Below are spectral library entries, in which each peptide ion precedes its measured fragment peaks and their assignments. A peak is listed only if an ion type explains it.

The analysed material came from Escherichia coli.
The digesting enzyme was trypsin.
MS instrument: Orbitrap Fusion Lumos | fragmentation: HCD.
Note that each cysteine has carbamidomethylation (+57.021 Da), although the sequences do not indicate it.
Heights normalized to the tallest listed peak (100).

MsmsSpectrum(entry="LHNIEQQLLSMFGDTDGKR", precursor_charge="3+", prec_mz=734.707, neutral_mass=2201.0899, MZ=np.array([175.119,251.151,360.237,365.194,432.224,448.219,478.279,488.766,545.308,557.255,576.312,579.819,607.322,697.012,728.704,729.031,748.361,862.921,863.438,895.430,976.483,976.527,1026.471,1089.607,1113.503,1158.630,1176.641,1226.588,1290.659]), h=np.array([14,76,28,14,30,23,12,27,13,16,17,15,13,27,12,67,77,22,58,93,84,27,39,19,100,19,12,42,21]), assignment=["y1","b2","y3","b3","b7(2+)","y8(2+)","b4","b8(2+)","b9(2+)","y10(2+)","y5","b10-H2O(2+)","b5","y18(3+)","prec-H2O(3+)","prec-NH3(3+)","y7","y15(2+)","b7","y8","y17(2+)","b8","y9","b9","y10","b10-H2O","b10","y11","b11-NH3"])
Estimated probability: 0.99

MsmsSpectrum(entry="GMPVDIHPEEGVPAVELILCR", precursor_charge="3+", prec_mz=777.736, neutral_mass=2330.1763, MZ=np.array([161.075,169.098,175.120,189.070,201.124,229.119,243.135,268.167,312.157,335.151,397.210,425.241,448.236,510.294,535.807,561.320,562.300,631.300,674.404,715.048,715.383,750.363,764.880,803.447,829.401,829.903,859.951,885.942,886.445,902.515,942.485,973.552,974.007,1070.605,1072.067,1072.569,1162.522,1261.591,1581.833]), h=np.array([17,14,6,9,4,6,6,9,5,13,8,4,26,5,100,25,15,10,26,43,66,6,5,36,4,5,4,5,8,25,5,15,4,65,51,79,6,49,13]), assignment=["a2","int PA","y1","b2","int DI-CO","int DI","int EL","int VPA","int PVD","y2","int PAVE","int PVDI","y3","int PAVEL","y9(2+)","y4","int PVDIH","b12(2+)","y5","y19(3+)","y19(3+)+i","b7","b15(2+)","y6","b16(2+)","b16(2+)+i","y15(2+)","b17(2+)","b17(2+)+i","y7","b18(2+)","y8","y17(2+)","y9","y19(2+)","y19(2+)+i","b11","b12","y14"])
Estimated probability: 0.99